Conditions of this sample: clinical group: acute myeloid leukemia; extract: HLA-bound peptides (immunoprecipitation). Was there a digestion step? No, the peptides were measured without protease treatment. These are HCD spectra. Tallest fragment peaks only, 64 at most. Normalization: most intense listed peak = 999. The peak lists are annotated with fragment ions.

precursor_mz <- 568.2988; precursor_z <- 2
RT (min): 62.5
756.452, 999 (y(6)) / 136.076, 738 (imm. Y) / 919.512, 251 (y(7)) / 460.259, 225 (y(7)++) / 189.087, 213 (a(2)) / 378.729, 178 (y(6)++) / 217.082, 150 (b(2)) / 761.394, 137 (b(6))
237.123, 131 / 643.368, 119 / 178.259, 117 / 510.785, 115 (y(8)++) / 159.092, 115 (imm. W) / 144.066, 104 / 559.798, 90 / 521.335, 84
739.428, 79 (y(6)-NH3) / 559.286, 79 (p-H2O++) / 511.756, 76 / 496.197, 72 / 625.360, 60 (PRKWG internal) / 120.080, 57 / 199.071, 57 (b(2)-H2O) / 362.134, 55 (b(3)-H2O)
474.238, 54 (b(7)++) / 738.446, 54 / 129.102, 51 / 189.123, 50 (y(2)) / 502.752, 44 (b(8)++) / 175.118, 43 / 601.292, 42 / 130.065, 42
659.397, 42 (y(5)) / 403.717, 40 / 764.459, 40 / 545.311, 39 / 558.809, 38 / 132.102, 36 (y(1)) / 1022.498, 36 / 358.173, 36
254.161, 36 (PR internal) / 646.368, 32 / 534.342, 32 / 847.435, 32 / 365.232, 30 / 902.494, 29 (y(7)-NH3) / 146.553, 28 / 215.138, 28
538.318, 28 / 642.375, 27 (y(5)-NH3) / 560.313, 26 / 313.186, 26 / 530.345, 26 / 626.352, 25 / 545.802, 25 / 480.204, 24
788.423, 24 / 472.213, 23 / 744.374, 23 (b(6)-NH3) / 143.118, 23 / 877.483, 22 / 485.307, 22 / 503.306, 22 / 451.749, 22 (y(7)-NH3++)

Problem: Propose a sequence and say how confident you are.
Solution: DTYPRKWGL - high, 99%